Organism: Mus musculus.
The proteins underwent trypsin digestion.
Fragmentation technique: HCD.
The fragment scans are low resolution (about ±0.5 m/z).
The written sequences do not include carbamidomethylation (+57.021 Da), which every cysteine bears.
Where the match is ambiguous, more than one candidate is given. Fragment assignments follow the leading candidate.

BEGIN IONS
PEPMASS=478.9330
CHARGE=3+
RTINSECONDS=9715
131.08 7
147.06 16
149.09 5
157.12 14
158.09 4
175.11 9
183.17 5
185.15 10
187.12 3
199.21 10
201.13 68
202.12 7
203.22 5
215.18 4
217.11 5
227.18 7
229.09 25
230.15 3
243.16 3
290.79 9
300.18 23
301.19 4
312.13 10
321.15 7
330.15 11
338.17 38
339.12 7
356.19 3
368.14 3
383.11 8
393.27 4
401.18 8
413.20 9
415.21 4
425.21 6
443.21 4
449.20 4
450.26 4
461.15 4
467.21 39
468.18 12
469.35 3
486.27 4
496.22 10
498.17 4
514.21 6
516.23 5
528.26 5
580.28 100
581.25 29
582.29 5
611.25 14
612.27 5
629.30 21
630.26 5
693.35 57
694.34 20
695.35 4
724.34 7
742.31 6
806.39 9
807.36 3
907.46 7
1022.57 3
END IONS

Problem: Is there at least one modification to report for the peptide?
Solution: No, nothing to report.

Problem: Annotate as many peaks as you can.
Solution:
y1 +R	175.11
y2 +Y	338.17
y3 +E	467.21
y4 +I	580.28
y4^2	290.79
y5 +I	693.35
y6 +L	806.39
y7 +T	907.46
y8 +D	1022.57
b2 +DL	229.09
b3 +A	300.18
b4 +L	413.20
b5 +D	528.26
b6 +T	629.30
b7 +L	742.31
y1-18	157.12
y2-17	321.15
y3-18	449.20
b6-18	611.25
b7-18	724.34
a2	201.13
y3 M+1	468.18
y4 M+1	581.25
b6-18 M+1	612.27
b6 M+1	630.26
y5 M+1	694.34
y6 M+1	807.36

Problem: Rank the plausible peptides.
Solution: DLALDTLIIEYR (very high)

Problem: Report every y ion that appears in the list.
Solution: y1, y2, y3, y4, y5, y6, y7 and y8.

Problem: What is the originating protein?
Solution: Histone-lysine N-methyltransferase SETD5 (Setd5, Q5XJV7), residues 291 to 302.